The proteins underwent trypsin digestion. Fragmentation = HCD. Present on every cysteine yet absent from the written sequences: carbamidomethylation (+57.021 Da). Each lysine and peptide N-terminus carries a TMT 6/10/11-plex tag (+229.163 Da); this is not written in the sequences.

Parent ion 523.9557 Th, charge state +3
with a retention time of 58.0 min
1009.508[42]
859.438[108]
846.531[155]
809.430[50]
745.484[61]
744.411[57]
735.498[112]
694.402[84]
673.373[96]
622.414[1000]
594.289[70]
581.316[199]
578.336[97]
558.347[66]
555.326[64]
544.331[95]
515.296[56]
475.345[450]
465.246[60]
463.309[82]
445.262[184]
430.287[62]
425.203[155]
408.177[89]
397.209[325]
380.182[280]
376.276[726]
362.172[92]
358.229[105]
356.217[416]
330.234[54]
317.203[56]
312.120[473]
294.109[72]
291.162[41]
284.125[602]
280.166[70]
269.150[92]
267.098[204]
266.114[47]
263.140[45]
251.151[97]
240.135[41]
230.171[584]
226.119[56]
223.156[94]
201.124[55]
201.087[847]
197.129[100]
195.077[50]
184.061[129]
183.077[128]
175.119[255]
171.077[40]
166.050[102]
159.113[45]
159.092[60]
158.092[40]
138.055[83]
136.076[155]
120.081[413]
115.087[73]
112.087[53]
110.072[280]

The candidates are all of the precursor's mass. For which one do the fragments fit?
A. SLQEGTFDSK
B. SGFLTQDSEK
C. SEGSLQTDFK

SLQEGTFDSK, labeled A. Number of matched b and y ions: 7 for A, 2 for B and 2 for C.

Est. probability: 0.99
Explained peaks:
imm(F) 120.081
y2-H2O++ 223.156
intact tag 230.171
b1+ 317.203
y1+ 376.276
b2+ 430.287
y2+ 463.309
b3+ 558.347
y3+ 578.336
b5+ 744.411
y5-NH3+ 809.430